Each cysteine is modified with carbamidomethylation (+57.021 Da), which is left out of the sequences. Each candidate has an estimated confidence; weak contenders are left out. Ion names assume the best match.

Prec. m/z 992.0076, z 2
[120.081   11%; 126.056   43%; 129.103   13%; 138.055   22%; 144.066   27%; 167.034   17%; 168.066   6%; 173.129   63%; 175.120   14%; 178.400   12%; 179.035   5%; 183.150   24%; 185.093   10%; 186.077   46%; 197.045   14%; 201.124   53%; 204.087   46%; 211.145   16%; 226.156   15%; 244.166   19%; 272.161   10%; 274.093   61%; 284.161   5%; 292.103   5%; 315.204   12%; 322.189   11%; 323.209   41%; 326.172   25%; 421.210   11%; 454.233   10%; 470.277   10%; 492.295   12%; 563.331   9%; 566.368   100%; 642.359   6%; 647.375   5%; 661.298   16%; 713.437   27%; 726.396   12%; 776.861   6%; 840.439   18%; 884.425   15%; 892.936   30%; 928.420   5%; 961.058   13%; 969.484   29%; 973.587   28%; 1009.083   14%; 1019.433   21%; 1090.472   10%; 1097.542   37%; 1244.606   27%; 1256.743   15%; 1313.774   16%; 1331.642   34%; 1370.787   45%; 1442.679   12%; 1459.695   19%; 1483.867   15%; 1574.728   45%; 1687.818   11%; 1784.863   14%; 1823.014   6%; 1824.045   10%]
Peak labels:
* 120.081 = imm(F)
* 175.120 = y1
* 322.189 = y2
* 326.172 = internal PLD
* 454.233 = internal PLDQ
* 492.295 = y4
* 563.331 = y5
* 726.396 = y6
* 840.439 = y7
* 884.425 = y15-NH3²⁺
* 892.936 = y15²⁺
* 969.484 = y8
* 1097.542 = y9
* 1244.606 = y10
* 1331.642 = y11
* 1442.679 = y12-NH3
* 1459.695 = y12
* 1574.728 = y13
* 1687.818 = y14
* 1784.863 = y15
Candidate: VVPLDQSFQENYAGIFR (99%)
Mods: none | Formula: C91H135N23O27 | Monoisotopic mass: 1981.9898 Da | Share of listed intensity explained: 29% | Bonds covered: 14 of 16 | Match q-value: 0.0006 | Neutral mass: 1982.001 Da

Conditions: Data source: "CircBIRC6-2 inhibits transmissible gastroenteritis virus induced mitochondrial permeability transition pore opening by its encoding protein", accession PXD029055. The sample originates from Sus scrofa domesticus. Conditions of this sample: strain: IPEC-J2; material: cells; genotype: overexpression of Flag-BIRC6-236aa; treatment: TGEV infection; dose: 1 MOI; time: 12 h after infection; extract: anti-Flag immunoprecipitate. The peptides come from proteins digested with trypsin. Instrument: Orbitrap Fusion Lumos (fragmentation by HCD).